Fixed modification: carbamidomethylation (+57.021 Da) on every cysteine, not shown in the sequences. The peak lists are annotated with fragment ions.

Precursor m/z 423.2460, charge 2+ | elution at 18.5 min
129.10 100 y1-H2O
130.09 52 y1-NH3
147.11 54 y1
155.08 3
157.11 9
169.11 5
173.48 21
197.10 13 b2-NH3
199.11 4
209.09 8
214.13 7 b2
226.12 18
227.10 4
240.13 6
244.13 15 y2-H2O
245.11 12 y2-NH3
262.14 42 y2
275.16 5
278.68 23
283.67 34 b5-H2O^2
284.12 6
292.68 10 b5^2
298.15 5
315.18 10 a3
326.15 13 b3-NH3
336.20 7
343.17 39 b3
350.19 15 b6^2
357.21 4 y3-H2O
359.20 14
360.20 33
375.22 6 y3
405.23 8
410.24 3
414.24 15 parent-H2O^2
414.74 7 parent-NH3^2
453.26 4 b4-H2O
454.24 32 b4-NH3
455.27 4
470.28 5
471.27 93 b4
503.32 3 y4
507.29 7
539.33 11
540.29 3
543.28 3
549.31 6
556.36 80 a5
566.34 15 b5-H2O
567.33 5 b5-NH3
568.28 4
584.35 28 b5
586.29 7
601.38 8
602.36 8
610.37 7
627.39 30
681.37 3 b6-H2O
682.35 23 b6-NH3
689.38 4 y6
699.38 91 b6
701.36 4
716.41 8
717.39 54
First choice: RGEKLDK (very high, 99%)
Modifications: none; Theoretical neutral mass: 844.4767 Da; Backbone bonds with an ion: 6 of 6; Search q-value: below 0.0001; Protein match: Interferon-induced, double-stranded RNA-activated protein kinase (EIF2AK2, P19525); Position in protein: 382-388

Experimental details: This sample is of Homo sapiens origin. Sample conditions: strain: HEK293 (PKR suppressed); material: cells; time: 48 h after transfection; extract: GFP-Trap pull-down, tryptic digest. Peptides were generated by digestion with trypsin. Instrument | Orbitrap Fusion.